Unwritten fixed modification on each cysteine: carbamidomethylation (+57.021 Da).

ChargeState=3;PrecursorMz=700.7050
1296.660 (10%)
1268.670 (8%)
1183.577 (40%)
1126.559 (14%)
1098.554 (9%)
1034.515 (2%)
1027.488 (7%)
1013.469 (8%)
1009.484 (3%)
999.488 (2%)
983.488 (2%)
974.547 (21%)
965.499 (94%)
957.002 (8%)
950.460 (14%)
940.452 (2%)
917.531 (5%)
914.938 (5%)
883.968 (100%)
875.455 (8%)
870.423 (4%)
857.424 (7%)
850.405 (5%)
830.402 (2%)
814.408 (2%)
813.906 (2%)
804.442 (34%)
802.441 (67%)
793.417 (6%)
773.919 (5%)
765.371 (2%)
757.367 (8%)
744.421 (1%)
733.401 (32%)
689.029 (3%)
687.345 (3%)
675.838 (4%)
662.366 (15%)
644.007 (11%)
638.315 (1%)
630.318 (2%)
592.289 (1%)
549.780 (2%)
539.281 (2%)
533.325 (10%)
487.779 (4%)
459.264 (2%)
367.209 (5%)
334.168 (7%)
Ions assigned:
533.33	y4
662.37	y5
733.40	y6
367.21	y6++
804.44	y7
917.53	y8
459.26	y8++
974.55	y9
487.78	y9++
773.92	y14++
802.44	y15++
883.97	y16++
965.50	y17++
940.45	b8
1027.49	b9
1126.56	b10
1183.58	b11
592.29	b11++
1296.66	b12
875.46	y16-NH3++
1009.48	b9-H2O
675.84	b13-NH3++
999.49	a9
1098.55	a10
1268.67	a12
Best candidate: GLYYGTRESVGLAAEMVKR
Conf.: almost certain
Modified residues: none
Error: +4.7 ppm
Share of listed intensity explained: 82%
Backbone bonds with an ion: 12 of 18
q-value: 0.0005
From protein: (thale cress) hypothetical protein (At3g29240, A0A384KBC8)
Residues: 231-249
Neutral mass: 2099.093 Da
Order not shown by the fragments: G1-L2, T6-E8, M16-R19

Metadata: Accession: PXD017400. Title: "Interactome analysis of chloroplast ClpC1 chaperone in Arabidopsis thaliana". Species: Arabidopsis thaliana. The sample: material: rosette leaf, StrepTactin affinity eluate. The protein sample was treated with trypsin for digestion. Data acquired on Q Exactive.